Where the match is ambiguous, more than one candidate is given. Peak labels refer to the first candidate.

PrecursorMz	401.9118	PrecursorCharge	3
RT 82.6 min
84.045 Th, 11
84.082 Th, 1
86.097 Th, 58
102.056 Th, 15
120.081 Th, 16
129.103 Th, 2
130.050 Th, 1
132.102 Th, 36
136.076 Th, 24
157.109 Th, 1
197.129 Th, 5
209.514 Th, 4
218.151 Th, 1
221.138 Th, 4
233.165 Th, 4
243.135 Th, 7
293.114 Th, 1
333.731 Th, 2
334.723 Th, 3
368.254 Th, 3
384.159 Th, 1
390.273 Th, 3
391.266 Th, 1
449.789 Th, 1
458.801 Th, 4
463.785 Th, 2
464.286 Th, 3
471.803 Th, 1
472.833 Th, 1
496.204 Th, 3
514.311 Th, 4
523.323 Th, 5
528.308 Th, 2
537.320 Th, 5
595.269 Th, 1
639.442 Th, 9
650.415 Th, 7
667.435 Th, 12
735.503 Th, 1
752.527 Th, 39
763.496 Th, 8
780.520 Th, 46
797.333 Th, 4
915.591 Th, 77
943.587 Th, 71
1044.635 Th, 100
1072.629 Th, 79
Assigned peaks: y1 132.102, b3++ 221.138, b5 667.435, b6 780.520, b7 943.587, b8 1072.629, y2-H2O 243.135, b5-NH3 650.415, b6-NH3 763.496, b7-NH3++ 463.785, b8-NH3++ 528.308, a5 639.442, a6 752.527, a7 915.591, a8 1044.635, int YE 293.114, Imm-E-H2O 84.045, Imm-L/I 86.097, Imm-E 102.056, Imm-Y 136.076
Match: RQRIILYEL (confidence 0.99)
Error: +0.0 ppm
Backbone bonds with an ion: 5 of 8
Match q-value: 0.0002
Source protein: Voltage-gated chloride channel TMC4 (TMC4, Q7Z404)
Position in protein: 312-320
Organism: Homo sapiens
Measured neutral mass: 1202.714 Da
Order taken from the database: R1-R3

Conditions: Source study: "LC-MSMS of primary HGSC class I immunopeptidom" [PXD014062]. Taxonomy: Homo sapiens. Conditions of this sample: material: ovarian tumor tissue; clinical group: high-grade serous ovarian carcinoma; extract: MHC class I immunoprecipitated peptides (W6/32). Was there a digestion step? No, the peptides were measured without protease treatment. Acquisition was done on Q Exactive HF.